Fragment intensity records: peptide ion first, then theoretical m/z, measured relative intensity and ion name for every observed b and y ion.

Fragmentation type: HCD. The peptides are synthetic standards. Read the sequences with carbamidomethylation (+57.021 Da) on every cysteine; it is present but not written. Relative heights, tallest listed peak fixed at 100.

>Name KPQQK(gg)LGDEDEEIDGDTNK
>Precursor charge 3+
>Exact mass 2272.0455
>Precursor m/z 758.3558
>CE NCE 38
       M/Z        int annotation
================================
   147.113         17       y(1)
   226.155         37       b(2)
   239.119          2   y(4)(2+)
   261.156         44       y(2)
   354.214         16       b(3)
   362.203         54       y(3)
   477.230         14       y(4)
   482.272         20       b(4)
   505.275          4   b(8)(2+)
   534.252         91       y(5)
   569.796          3   b(9)(2+)
   627.310          4  b(10)(2+)
   649.279        100       y(6)
   724.410         22       b(5)
   756.352          3  b(12)(2+)
   762.363         57       y(7)
   837.494         24       b(6)
   891.405         32       y(8)
   894.516          9       b(7)
  1009.543         11       b(8)
  1020.448         17       y(9)
  1135.475         16      y(10)
  1138.585          8       b(9)
  1253.612          6      b(10)
  1264.518          5      y(11)
  1379.544          3      y(12)
  1436.566          7      y(13)
  1511.697          4      b(12)
  1549.650          2      y(14)

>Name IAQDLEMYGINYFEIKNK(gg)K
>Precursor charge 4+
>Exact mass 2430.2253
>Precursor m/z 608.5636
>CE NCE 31
       M/Z        int annotation
================================
   147.113          5       y(1)
   185.128          6       b(2)
   313.187          3       b(3)
   372.740          1   y(5)(2+)
   389.251          4       y(2)
   428.214         13       b(4)
   470.930          1  y(10)(3+)
   503.294         10       y(3)
   510.795          7   y(7)(2+)
   541.298          7       b(5)
   544.291          7  y(12)(3+)
   587.971          1  y(13)(3+)
   592.327         13   y(8)(2+)
   631.389         10       y(4)
   649.349         55   y(9)(2+)
   670.341         24       b(6)
   705.891         21  y(10)(2+)
   734.401        100  y(11)(2+)
   744.473          7       y(5)
   773.388          4  y(18)(3+)
   801.381         13       b(7)
   815.933         50  y(12)(2+)
   873.515          8       y(6)
   881.453         14  y(13)(2+)
   945.975          3  y(14)(2+)
  1020.584         11       y(7)
  1183.647          3       y(8)
  1297.690          3       y(9)

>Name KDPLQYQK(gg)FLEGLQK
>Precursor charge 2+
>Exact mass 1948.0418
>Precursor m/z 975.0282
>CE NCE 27
       M/Z        int annotation
================================
   147.113          5       y(1)
   244.129         14       b(2)
   275.171         22       y(2)
   445.277         28       y(4)
   454.266         11       b(4)
   574.320         20       y(5)
   582.325         10       b(5)
   687.404         12       y(6)
   834.472         17       y(7)
   837.946          9  b(13)(2+)
   853.467        100  y(13)(2+)
   873.446         16       b(7)
   901.975         15  b(14)(2+)
   910.981         20  y(14)(2+)
  1076.610         17       y(8)
  1115.584          7       b(8)
  1204.668         20       y(9)
  1262.653          8       b(9)
  1367.732         25      y(10)
  1495.790         13      y(11)
  1504.779          9      b(11)
  1674.885         10      b(13)
  1705.927          7      y(13)

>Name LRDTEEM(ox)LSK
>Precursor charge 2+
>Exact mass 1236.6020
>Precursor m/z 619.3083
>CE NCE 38
       M/Z        int annotation
================================
   147.113         40       y(1)
   234.145         56       y(2)
   270.192          6       b(2)
   308.158          3   b(5)(2+)
   347.229          9       y(3)
   372.680         10   b(6)(2+)
   385.219          8       b(3)
   446.197          5   b(7)(2+)
   486.267          8       b(4)
   494.264          2       y(4)
   546.255          1   b(9)(2+)
   615.310         36       b(5)
   623.307          2       y(5)
   744.352        100       b(6)
   853.397          1       y(7)
   891.388         33       b(7)
   968.424          2       y(8)
  1004.472          3       b(8)
  1091.504          4       b(9)

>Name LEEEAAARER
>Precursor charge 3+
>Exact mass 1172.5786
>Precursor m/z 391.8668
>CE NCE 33
       M/Z        int annotation
================================
   175.119         42       y(1)
   243.134          9       b(2)
   301.672          4   y(5)(2+)
   304.162          9       y(2)
   337.191         36   y(6)(2+)
   401.712         32   y(7)(2+)
   466.233        100   y(8)(2+)
   530.755         96   y(9)(2+)
   602.337          4       y(5)
   673.374          8       y(6)
   802.417          5       y(7)

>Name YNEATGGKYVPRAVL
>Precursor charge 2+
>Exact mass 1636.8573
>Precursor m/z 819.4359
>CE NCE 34
       M/Z        int annotation
================================
   231.170          2       y(2)
   278.114         81       b(2)
   407.156         51       b(3)
   458.309          5       y(4)
   473.298          2   y(8)(2+)
   478.193         11       b(4)
   501.808          2   y(9)(2+)
   530.319          7  y(10)(2+)
   555.361        100       y(5)
   579.241          4       b(5)
   580.843         17  y(11)(2+)
   616.362         19  y(12)(2+)
   636.262          2       b(6)
   654.430         36       y(6)
   668.836          4  b(12)(2+)
   680.883         15  y(13)(2+)
   693.284          1       b(7)
   737.904         14  y(14)(2+)
   753.889          4  b(14)(2+)
   817.493         69       y(7)
   821.379          3       b(8)
   945.588         17       y(8)
   984.442          7       b(9)
  1002.609         28       y(9)
  1059.631         79      y(10)
  1083.510          7      b(10)
  1160.679         71      y(11)
  1231.716         36      y(12)
  1360.758         19      y(13)
  1474.801          3      y(14)

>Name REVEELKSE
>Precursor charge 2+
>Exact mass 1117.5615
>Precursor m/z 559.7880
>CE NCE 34
       M/Z        int annotation
================================
   148.060          9       y(1)
   235.092         30       y(2)
   363.187         14       y(3)
   476.271          7       y(4)
   486.261         37   b(8)(2+)
   514.262         13       b(4)
   643.305         84       b(5)
   756.389        100       b(6)
   884.484         45       b(7)

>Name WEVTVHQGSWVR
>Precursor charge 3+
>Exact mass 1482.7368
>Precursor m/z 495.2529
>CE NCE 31
       M/Z        int annotation
================================
   175.119         26       y(1)
   274.187          8       y(2)
   316.129         19       b(2)
   366.693          2   y(6)(2+)
   376.690          3   b(6)(2+)
   415.198          2       b(3)
   435.222        100   y(7)(2+)
   460.267          7       y(3)
   484.757         23   y(8)(2+)
   535.281         39   y(9)(2+)
   547.299         10       y(4)
   584.815         61  y(10)(2+)
   604.320         93       y(5)
   649.336         58  y(11)(2+)
   732.379         96       y(6)
   752.373          2       b(6)
   869.438         70       y(7)
   968.506         14       y(8)
  1069.554         15       y(9)

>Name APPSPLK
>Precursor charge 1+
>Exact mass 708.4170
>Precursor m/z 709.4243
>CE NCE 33
       M/Z        int annotation
================================
   147.113         16       y(1)
   169.097         39       b(2)
   260.197          7       y(2)
   266.150         13       b(3)
   353.182         19       b(4)
   357.250         97       y(3)
   444.282          9       y(4)
   450.235          5       b(5)
   541.334         43       y(5)
   563.319         11       b(6)
   638.387        100       y(6)

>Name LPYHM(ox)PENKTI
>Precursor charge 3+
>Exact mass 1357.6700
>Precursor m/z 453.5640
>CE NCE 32
       M/Z        int annotation
================================
   132.102         60       y(1)
   211.144         19       b(2)
   233.150         95       y(2)
   256.137          7   b(4)(2+)
   329.655          5   b(5)(2+)
   351.195         24   y(6)(2+)
   361.245         24       y(3)
   378.181          5   b(6)(2+)
   424.713          7   y(7)(2+)
   475.287         26       y(4)
   493.242         41   y(8)(2+)
   499.724          7   b(8)(2+)
   511.266         19       b(4)
   574.774         40   y(9)(2+)
   604.330          9       y(5)
   614.295         16  b(10)(2+)
   623.300         67  y(10)(2+)
   658.302         10       b(5)
   701.383        100       y(6)
   755.354          3       b(6)
   848.418         24       y(7)
   985.477         14       y(8)
  1148.541          3       y(9)

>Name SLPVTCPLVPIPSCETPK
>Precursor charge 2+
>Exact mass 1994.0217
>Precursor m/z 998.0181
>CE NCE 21
       M/Z        int annotation
================================
   201.123          1       b(2)
   244.166          4       y(2)
   298.176         10       b(3)
   345.213          2       y(3)
   397.245          7       b(4)
   498.292          7       b(5)
   658.323         23       b(6)
   669.360          4  y(12)(2+)
   749.376          9  y(13)(2+)
   755.376          1       b(7)
   799.899          5  y(14)(2+)
   818.371         21       y(7)
   868.460          5       b(8)
   897.960        100  y(16)(2+)
   931.455          1       y(8)
   967.528         35       b(9)
  1028.508         88       y(9)
  1127.577          8      y(10)
  1177.665          6      b(11)
  1240.661          2      y(11)
  1337.713         41      y(12)
  1497.744          9      y(13)
  1598.792          6      y(14)

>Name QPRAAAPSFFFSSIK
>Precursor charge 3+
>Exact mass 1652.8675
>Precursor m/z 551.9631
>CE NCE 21
       M/Z        int annotation
================================
   147.113          5       y(1)
   298.169          8   b(6)(2+)
   346.696         11   b(7)(2+)
   347.229          2       y(3)
   364.703         17   y(6)(2+)
   390.212          7   b(8)(2+)
   434.261         11       y(4)
   438.237         20   y(7)(2+)
   463.746         12   b(9)(2+)
   530.279        100   y(9)(2+)
   537.280         10  b(10)(2+)
   565.798          2  y(10)(2+)
   581.329         50       y(5)
   595.331         60       b(6)
   728.398         62       y(6)
   763.412          5  y(14)(2+)
   779.416         16       b(8)
   875.466         27       y(7)
   926.484         12       b(9)
   962.498         28       y(8)
  1059.551         13       y(9)